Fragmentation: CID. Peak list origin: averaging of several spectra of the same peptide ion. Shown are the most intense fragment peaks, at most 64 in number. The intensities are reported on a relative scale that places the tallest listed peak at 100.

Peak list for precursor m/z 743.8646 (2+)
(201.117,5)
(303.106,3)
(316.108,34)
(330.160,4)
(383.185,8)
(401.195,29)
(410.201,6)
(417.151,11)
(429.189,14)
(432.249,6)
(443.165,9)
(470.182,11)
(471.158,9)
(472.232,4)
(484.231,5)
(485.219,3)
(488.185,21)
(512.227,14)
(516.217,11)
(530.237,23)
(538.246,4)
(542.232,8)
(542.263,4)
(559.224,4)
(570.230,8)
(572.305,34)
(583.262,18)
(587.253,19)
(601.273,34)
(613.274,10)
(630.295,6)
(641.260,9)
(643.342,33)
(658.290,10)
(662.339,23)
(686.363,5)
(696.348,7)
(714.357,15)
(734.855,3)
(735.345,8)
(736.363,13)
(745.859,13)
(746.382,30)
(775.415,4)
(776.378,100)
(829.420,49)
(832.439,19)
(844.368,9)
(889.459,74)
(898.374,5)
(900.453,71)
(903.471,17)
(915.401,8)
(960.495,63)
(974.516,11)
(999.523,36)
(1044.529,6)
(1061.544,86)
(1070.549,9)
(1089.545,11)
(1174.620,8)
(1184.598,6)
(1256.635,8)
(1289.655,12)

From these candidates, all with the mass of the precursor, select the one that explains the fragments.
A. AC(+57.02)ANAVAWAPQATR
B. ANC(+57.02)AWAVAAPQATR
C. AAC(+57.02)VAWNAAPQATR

A. Matched ions (b and y): 14 for A, 6 for B and 6 for C.

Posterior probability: 0.99
Peak annotations:
  572.305 y5
  643.342 y6 +A
  829.420 y7 +W
  900.453 y8 +A
  999.523 y9 +V
  1070.549 y10 +A
  1184.598 y11 +N
  303.106 b3 +AC(+57.02)A
  417.151 b4 +N
  488.185 b5 +A
  587.253 b6 +V
  658.290 b7 +A
  844.368 b8 +W
  915.401 b9 +A
  470.182 b5-H2O
  471.158 b5-NH3
  570.230 b6-NH3
  641.260 b7-NH3
  898.374 b9-NH3
  630.295 a7
  734.855 parent-H2O 2+
  735.345 parent-NH3 2+